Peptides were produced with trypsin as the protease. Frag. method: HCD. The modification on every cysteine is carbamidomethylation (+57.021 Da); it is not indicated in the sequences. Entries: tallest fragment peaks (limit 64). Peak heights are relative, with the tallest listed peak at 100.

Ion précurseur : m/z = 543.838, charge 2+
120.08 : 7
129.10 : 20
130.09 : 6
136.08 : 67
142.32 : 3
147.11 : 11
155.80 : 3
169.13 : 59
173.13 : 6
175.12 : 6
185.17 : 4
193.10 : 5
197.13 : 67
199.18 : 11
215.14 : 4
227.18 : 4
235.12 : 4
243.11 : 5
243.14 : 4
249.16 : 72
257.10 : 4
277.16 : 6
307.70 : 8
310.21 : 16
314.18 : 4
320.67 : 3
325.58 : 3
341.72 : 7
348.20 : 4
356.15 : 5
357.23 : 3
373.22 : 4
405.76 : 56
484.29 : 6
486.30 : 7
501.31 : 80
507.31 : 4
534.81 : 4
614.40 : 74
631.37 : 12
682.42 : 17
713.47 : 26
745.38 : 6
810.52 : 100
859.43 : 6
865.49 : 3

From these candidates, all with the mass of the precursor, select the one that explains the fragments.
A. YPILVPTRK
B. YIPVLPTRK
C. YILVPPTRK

Option: B; peptide: YIPVLPTRK. Per candidate, the matched b and y ions number 3 for A, 8 for B and 5 for C.

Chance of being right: 99%
What each peak is: 129.10 is y1-H2O; 130.09 is y1-NH3; 136.08 is immonium Y; 147.11 is y1; 169.13 is internal PV-CO; 197.13 is internal PV; 249.16 is a2; 277.16 is b2; 307.70 is y5++; 310.21 is internal IPV; 405.76 is y7++; 484.29 is y4-NH3; 501.31 is y4; 614.40 is y5; 713.47 is y6; 810.52 is y7